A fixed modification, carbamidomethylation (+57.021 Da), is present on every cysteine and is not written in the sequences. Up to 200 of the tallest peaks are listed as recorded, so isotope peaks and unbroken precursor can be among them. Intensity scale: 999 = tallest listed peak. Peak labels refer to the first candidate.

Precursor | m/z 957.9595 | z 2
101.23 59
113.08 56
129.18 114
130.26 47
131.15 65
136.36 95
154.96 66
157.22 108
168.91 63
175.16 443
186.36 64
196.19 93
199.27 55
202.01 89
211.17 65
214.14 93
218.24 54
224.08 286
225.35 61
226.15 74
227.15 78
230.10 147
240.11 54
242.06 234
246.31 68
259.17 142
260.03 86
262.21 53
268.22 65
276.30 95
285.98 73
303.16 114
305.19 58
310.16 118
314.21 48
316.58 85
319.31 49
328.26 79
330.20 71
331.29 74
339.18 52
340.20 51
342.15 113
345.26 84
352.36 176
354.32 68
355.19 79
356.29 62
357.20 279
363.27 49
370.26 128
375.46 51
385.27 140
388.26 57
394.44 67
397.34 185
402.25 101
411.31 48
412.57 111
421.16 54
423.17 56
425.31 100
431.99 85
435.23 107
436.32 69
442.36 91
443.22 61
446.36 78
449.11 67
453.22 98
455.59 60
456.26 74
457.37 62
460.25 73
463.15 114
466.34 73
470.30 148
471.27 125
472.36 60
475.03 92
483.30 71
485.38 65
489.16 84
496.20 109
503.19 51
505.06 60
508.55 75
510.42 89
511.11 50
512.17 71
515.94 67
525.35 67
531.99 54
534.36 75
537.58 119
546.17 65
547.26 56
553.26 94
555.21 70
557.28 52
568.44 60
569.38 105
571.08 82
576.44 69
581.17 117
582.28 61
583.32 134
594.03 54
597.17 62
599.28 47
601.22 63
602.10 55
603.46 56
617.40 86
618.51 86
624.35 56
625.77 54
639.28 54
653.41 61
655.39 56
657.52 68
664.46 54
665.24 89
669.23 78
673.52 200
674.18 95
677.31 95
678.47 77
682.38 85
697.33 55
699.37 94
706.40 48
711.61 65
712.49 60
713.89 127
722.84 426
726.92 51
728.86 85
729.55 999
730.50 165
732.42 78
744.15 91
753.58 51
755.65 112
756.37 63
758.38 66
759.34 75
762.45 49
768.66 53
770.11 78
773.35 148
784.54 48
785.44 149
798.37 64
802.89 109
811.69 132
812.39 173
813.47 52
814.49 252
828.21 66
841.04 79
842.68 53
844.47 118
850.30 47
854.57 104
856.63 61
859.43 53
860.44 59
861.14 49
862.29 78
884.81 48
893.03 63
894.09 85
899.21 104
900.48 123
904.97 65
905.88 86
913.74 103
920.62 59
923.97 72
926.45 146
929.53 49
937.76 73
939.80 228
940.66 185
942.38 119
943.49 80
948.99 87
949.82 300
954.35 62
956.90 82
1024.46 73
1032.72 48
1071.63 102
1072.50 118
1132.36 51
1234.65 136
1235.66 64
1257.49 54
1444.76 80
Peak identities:
175.16 y1 +R
246.31 y2 +A
303.16 y3 +G
463.15 y4 +C
576.44 y5 +L
677.31 y6 +T
814.49 y7 +H
942.38 y8 +Q
1071.63 y9 +E
1234.65 y10 +Y
1444.76 y12 +PL
722.84 y12^2
242.06 b2 +(+42.01)-AQ
370.26 b3 +Q
568.44 b5 +TP
844.47 b7 +LY
157.22 y1-18
224.08 b2-18
453.22 b4-18
664.46 b6-17
214.14 a2
342.15 a3
653.41 a6
948.99 precursor-18^2
949.82 precursor-17^2
943.49 y8 M+1
1235.66 y10 M+1
Best hit: (+42.01)-AQQTPLYEQHTLCGAR, probability 99%
Modifications: acetylation on the N-terminus; Chemical formula: C81H127N25O27S; Monoisotopic mass: 1913.9054 Da; Backbone bonds with an ion: 14 of 15; Neutral mass: 1913.904 Da; Order not shown by the fragments: A1-Q2

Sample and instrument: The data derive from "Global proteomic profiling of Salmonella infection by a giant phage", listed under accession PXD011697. Biological source: Salmonella phage SPN3US. Recorded for this sample: material: cells; medium: M9CA medium with glucose. Digestion protease: trypsin. Acquisition instrument: Orbitrap Fusion Lumos. Fragment tolerance: 0.5 m/z.